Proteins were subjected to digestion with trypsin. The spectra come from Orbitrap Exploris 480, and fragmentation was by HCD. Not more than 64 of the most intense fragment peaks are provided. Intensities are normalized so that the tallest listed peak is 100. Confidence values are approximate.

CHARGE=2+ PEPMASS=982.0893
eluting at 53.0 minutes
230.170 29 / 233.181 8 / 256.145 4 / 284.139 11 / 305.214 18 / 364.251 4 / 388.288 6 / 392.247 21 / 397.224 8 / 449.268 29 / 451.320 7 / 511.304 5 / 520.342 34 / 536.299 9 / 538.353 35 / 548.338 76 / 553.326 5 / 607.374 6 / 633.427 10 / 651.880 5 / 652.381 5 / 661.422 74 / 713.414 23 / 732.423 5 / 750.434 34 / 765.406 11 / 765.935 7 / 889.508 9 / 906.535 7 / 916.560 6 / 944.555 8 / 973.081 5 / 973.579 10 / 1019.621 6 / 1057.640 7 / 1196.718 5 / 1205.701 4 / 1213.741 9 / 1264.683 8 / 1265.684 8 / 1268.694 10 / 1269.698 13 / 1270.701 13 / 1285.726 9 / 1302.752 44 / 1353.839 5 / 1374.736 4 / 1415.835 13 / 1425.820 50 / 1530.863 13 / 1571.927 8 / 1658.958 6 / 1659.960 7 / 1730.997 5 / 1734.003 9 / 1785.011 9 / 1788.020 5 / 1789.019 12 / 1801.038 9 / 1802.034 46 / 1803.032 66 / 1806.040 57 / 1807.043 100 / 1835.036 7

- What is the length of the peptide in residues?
  Residue count: 12.

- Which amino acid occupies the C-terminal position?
  K (lysine).

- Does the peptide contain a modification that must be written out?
  Reportable modification: yes; a TMTpro tag on the N-terminus and a TMTpro tag on K12.

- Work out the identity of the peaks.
  451.320 -> y1 +K(tmtpro) | 538.353 -> y2 +S | 750.434 -> y4 +PD | 906.535 -> y5 +R | 1019.621 -> y6 +L | 1205.701 -> y7 +W | 1302.752 -> y8 +P | 651.880 -> y8^2 | 1415.835 -> y9 +L | 1571.927 -> y11 +GV | 392.247 -> b1 +(tmtpro)-S | 449.268 -> b2 +G | 548.338 -> b3 +V | 661.422 -> b4 +L | 944.555 -> b6 +PW | 1057.640 -> b7 +L | 1213.741 -> b8 +R | 607.374 -> b8^2 | 1425.820 -> b10 +PD | 713.414 -> b10^2 | 732.423 -> y4-H2O | 889.508 -> y5-NH3 | 1285.726 -> y8-NH3 | 1196.718 -> b8-NH3 | 364.251 -> a1 | 520.342 -> a3 | 633.427 -> a4 | 916.560 -> a6 | 973.081 -> parent-H2O^2 | 973.579 -> parent-NH3^2 | 256.145 -> PW-CO internal | 284.139 -> PW internal | 397.224 -> LPW internal | 553.326 -> PWLR internal | 765.406 -> PWLRPD internal | 305.214 -> cleaved tag | 652.381 -> y8^2 13C

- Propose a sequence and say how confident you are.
  1. (tmtpro)-SGVLPWLRPDSK(tmtpro)	0.99